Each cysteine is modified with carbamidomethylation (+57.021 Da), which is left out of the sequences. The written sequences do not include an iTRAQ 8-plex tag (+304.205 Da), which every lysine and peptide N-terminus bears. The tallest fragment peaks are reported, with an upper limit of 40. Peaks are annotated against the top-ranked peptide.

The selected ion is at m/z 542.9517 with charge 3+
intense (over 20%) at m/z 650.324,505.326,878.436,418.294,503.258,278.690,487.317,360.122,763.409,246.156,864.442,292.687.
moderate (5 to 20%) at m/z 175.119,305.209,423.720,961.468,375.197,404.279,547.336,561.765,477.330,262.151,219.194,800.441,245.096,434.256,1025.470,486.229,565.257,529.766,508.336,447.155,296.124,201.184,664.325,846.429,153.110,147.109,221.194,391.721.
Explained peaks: 175.119 y1, 246.156 y2, 375.197 y3, 503.258 y4, 650.324 y5, 763.409 y6, 878.436 y7, 1025.470 y8, 561.765 y9 2+, 418.294 b1, 505.326 b2, 864.442 b5, 486.229 y4-NH3, 961.468 y8-CH4SO, 529.766 y9-CH4SO 2+, 487.317 b2-H2O, 800.441 b5-CH4SO, 846.429 b5-H2O, 477.330 a2, 245.096 internal-PM[+15.9949], 360.122 internal-PM[+15.9949]D, 447.155 internal-SPM[+15.9949]D
Sequence: LSPM[+15.9949]DLFQEAR
Match probability: 99%
Chemical formula: C64[13C]7H115N18[15N]O22S; Calculated mass: 1625.8390 Da; Backbone bonds with an ion: 10 of 10; Protein match: SSD domain-containing protein (PTTT1_LOCUS11519, A0A8J9SRL6); Protein's organism: Phaeodactylum tricornutum; Measured neutral mass: 1625.833 Da

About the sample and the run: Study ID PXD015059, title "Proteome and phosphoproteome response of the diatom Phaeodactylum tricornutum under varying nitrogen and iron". In terms of species, the sample is from Phaeodactylum tricornutum. Sample conditions: material: cells. The proteins underwent trypsin digestion. The mass spectrometer was LTQ Orbitrap Velos.